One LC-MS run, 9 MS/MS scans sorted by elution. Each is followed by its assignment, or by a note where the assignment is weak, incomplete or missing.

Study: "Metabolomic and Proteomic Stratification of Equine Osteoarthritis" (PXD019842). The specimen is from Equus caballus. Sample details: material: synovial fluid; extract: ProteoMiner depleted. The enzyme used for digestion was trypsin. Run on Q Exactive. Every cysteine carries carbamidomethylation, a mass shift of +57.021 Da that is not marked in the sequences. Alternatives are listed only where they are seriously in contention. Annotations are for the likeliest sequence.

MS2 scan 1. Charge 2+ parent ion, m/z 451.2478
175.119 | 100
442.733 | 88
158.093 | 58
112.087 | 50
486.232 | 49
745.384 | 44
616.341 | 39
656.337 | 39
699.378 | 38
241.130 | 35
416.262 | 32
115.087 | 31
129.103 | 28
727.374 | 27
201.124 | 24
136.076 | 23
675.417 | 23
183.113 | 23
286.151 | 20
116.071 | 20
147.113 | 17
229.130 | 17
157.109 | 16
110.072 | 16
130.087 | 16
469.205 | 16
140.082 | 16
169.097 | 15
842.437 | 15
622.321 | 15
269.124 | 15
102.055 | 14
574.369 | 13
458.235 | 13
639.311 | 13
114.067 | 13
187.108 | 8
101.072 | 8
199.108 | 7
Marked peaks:
- y1, 175.119
- y5, 616.341
- y6, 745.384
- b2, 286.151
- b5, 656.337
- b6, 727.374
- y1-H2O, 157.109
- y1-NH3, 158.093
- y2-NH3, 229.130
- y4-NH3, 486.232
- b2-NH3, 269.124
- b5-NH3, 639.311
- a6, 699.378
- precursor-NH3^2, 442.733
- imm(Q), 101.072
- imm(E), 102.055
- imm(R-NH3), 112.087
Leading candidate: RELEQAR, low, 40%; or REEALQR, very low, 10%; or REELQAR, very low, 5%
More than one peptide fits the precursor and some of the fragments.

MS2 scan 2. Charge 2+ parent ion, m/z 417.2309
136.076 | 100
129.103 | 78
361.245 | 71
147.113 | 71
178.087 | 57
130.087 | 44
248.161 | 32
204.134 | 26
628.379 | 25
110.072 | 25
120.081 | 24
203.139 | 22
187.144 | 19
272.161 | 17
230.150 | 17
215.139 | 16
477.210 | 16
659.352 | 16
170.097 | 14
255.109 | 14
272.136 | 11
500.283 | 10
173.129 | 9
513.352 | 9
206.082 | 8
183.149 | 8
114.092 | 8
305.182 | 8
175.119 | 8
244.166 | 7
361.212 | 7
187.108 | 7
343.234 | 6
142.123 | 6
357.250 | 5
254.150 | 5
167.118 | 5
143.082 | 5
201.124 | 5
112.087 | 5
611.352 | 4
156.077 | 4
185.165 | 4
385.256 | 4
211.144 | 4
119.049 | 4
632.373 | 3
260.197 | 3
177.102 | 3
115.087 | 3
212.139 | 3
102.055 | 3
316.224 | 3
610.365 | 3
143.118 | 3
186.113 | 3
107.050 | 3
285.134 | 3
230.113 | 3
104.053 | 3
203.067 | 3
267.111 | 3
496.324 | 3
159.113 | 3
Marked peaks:
- y1, 147.113
- y2, 260.197
- y3, 357.250
- b2, 230.150
- b4, 477.210
- y1-H2O, 129.103
- y1-NH3, 130.087
- b2-H2O, 212.139
Leading candidate: KTSCPIK, fairly high, 95%

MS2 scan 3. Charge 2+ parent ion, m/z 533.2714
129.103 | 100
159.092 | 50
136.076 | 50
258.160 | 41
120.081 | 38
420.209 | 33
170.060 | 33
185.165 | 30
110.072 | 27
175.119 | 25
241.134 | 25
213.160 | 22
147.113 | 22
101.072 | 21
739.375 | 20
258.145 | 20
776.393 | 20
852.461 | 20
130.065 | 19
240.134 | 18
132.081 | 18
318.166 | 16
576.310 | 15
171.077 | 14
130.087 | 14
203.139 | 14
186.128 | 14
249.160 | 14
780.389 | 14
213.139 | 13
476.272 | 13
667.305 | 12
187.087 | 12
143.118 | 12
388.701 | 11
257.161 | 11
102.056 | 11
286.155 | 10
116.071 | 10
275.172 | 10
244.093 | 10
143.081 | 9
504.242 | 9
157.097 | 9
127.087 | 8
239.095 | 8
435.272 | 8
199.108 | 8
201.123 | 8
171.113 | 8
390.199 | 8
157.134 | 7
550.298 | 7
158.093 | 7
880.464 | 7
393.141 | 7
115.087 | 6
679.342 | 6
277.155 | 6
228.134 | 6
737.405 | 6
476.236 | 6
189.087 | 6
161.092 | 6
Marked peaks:
- y1, 147.113
- y2, 275.172
- y3, 390.199
- y4, 504.242
- y5, 667.305
- y6, 780.389
- b2, 286.155
- y1-H2O, 129.103
- y1-NH3, 130.087
- y2-H2O, 257.161
- y2-NH3, 258.145
- a2, 258.160
- int YND, 393.141
- imm(Q), 101.072
- imm(Y), 136.076
- imm(W), 159.092
Leading candidate: WVIYNDQK, high, 99%
Likely co-fragmented peptide: TSTPEDFIR [z=2] - y1 175.119, b2 189.087, y3 435.272, y4 550.298, y5 679.342, y6 776.393

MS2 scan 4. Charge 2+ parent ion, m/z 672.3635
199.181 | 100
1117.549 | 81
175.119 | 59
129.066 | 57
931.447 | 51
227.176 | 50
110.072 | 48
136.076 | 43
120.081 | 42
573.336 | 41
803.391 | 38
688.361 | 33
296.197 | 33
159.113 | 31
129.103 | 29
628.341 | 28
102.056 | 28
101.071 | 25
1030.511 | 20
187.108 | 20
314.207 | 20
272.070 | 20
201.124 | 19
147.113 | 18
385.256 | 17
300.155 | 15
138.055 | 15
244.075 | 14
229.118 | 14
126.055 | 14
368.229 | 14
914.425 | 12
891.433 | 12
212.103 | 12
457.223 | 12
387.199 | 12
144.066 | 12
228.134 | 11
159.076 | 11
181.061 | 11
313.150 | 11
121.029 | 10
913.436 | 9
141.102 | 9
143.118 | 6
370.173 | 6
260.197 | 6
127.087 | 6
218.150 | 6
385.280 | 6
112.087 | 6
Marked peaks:
- y1, 175.119
- y3, 385.256
- y5, 573.336
- y6, 688.361
- y7, 803.391
- y8, 931.447
- y9, 1030.511
- y10, 1117.549
- b2, 227.176
- b3, 314.207
- y3-NH3, 368.229
- y8-H2O, 913.436
- y8-NH3, 914.425
- y8-H2O^2, 457.223
- b3-H2O, 296.197
- a2, 199.181
- int SV-CO, 159.113
- int SV, 187.108
- int LS, 201.124
- int VQ, 228.134
- imm(Q), 101.071
- imm(R-NH3), 112.087
Leading candidate: ILSVQDDTSPLR, high, 99%

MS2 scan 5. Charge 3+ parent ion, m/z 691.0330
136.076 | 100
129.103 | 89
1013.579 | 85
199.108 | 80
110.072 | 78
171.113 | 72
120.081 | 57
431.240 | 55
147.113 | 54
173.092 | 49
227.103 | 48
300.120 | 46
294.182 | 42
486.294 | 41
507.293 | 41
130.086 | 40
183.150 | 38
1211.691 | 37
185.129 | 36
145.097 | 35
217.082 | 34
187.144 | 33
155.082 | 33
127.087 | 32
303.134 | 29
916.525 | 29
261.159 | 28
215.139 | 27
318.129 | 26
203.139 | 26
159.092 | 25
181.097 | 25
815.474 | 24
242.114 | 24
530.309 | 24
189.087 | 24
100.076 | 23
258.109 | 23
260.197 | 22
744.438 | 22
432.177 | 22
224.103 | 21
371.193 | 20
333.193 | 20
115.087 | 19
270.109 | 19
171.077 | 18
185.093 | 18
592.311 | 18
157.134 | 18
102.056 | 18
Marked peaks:
- y1, 147.113
- y2, 294.182
- y3, 431.240
- y4, 530.309
- y6, 744.438
- y7, 815.474
- y8, 916.525
- y9, 1013.579
- y9^2, 507.293
- b2, 173.092
- y1-H2O, 129.103
- y1-NH3, 130.086
- b2-H2O, 155.082
- b3-H2O, 242.114
- a2, 145.097
- int AAD, 258.109
- int TSE-H2O, 300.120
- int TSE, 318.129
- int LAAD, 371.193
- imm(E), 102.056
- imm(H), 110.072
- imm(F), 120.081
Leading candidate: ATSETLAADPTPTATIVHFK, high, 99%

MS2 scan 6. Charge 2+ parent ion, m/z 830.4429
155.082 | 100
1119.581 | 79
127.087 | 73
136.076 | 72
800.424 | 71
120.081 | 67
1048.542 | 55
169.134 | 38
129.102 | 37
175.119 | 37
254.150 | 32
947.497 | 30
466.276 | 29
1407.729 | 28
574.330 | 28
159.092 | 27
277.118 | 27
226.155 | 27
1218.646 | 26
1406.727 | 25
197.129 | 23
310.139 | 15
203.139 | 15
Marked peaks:
- y1, 175.119
- y6, 574.330
- y8, 800.424
- y9, 947.497
- y10, 1048.542
- y11, 1119.581
- y12, 1218.646
- y14, 1406.727
- b2, 155.082
- b3, 254.150
- a2, 127.087
- a3, 226.155
- int PV-CO, 169.134
- int PV, 197.129
- imm(F), 120.081
- y14 M+1, 1407.729
Leading candidate: GPVSTVATFPEGATLGR, high, 99%

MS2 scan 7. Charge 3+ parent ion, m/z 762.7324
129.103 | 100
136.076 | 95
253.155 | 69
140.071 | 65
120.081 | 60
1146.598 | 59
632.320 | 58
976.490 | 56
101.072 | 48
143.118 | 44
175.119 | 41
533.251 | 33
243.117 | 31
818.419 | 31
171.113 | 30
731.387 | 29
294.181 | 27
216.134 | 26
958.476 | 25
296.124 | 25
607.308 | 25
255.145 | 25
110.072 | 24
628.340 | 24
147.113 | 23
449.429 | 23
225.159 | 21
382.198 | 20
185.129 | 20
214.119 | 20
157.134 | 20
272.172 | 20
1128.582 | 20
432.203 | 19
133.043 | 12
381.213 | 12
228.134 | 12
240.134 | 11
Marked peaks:
- y1, 175.119
- y2, 272.172
- y3, 432.203
- y4, 533.251
- y5, 632.320
- y6, 731.387
- y7, 818.419
- y9, 976.490
- y11, 1146.598
- b2, 185.129
- y2-NH3, 255.145
- y9-H2O, 958.476
- y11-H2O, 1128.582
- a2, 157.134
- int GIG, 228.134
- imm(Q), 101.072
- imm(C(cam)), 133.043
Leading candidate: LAQEGSEVNVIGIGTSVVTCPR, fairly high, 90%

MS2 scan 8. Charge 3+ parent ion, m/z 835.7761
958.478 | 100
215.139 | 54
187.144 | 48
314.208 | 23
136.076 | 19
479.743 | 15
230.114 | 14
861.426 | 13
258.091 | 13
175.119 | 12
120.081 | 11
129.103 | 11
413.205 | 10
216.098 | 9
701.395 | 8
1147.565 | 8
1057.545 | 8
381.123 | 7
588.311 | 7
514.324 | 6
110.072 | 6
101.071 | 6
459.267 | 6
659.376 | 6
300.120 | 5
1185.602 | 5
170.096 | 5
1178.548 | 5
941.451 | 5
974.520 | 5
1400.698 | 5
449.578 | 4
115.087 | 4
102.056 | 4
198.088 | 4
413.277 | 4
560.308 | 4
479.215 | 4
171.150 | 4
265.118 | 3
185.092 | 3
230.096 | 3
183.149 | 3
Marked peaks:
- y1, 175.119
- y4, 459.267
- y5, 588.311
- y6, 701.395
- y7, 861.426
- y8, 958.478
- y8^2, 479.743
- y9, 1057.545
- y11, 1185.602
- y13, 1400.698
- b2, 215.139
- b3, 314.208
- b4, 413.277
- b5, 514.324
- y8-NH3, 941.451
- b6-H2O, 659.376
- b9-H2O, 974.520
- a2, 187.144
- int NT-H2O, 198.088
- int NT, 216.098
- int PC-CO, 230.096
- int TGA, 230.114
- int PC, 258.091
- int TY, 265.118
- int TYVD, 479.215
- imm(E), 102.056
- imm(Y), 136.076
Leading candidate: TLVVTYVDTINTGAVPCLENAVR, high, 99%

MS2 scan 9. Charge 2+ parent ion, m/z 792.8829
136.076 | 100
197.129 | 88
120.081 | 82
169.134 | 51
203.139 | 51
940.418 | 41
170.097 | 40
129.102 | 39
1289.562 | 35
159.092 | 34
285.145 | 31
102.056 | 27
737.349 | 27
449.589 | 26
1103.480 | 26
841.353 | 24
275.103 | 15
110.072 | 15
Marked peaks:
- y7, 841.353
- y8, 940.418
- y9, 1103.480
- y10, 1289.562
- b2, 197.129
- a2, 169.134
- imm(E), 102.056
- imm(F), 120.081
- imm(Y), 136.076
- imm(W), 159.092
Leading candidate: VPVWYVMDEFGSR, fairly high, 90%